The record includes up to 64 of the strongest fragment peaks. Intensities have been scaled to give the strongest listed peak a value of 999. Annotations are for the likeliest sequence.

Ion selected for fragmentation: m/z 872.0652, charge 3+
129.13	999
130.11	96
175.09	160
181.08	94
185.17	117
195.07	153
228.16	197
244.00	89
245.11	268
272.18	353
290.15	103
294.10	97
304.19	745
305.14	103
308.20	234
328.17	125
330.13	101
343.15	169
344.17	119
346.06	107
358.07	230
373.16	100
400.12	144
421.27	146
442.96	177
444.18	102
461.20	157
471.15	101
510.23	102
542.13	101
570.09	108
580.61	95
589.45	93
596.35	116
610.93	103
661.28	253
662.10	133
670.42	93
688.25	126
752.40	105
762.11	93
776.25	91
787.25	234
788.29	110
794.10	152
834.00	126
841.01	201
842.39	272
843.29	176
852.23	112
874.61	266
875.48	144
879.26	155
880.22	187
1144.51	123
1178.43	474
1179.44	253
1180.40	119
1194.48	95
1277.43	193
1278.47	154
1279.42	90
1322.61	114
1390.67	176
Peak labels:
| m/z | ion |
|---|---|
| 175.09 | y1 |
| 228.16 | b2 |
| 304.19 | y2 |
| 343.15 | b3 |
| 661.28 | y5 |
| 662.10 | y5 isotope |
| 752.40 | y13++ |
| 776.25 | y6 |
| 874.61 | y15++ |
| 879.26 | y7 |
| 1178.43 | y10 |
| 1179.44 | y10 isotope |
| 1194.48 | y20++ |
| 1277.43 | y11 |
| 1278.47 | y11 isotope |
| 1390.67 | y12 |
Peptide candidates: {"VKDT[Phospho]EDVPM[Oxidation]ILVGNKCDLEDER": "almost certain"}
Modifications: phosphorylation on T4 and oxidation on M9
Formula: C105H177N28O43PS2
Calculated mass: 2613.1703 Da
Mass error: +1.3 ppm
Source protein: Ras-related protein Rap-1A (Rap1a, P62835)
Protein's organism: Mus musculus
Observed mass: 2613.174 Da
Order taken from the database: V1-K2, T4-V7, P8-M9, G13-K15, L18-D20

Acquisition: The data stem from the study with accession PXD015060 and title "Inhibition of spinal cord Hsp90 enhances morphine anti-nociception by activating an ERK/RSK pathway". The sample originates from Mus musculus. Experimental condition: material: spinal cord lysate; extract: SDS-PAGE gel slice, in-gel trypsin digest. What were the spectra measured on? Orbitrap Fusion Lumos. The fragment scans are low resolution (about ±0.5 m/z).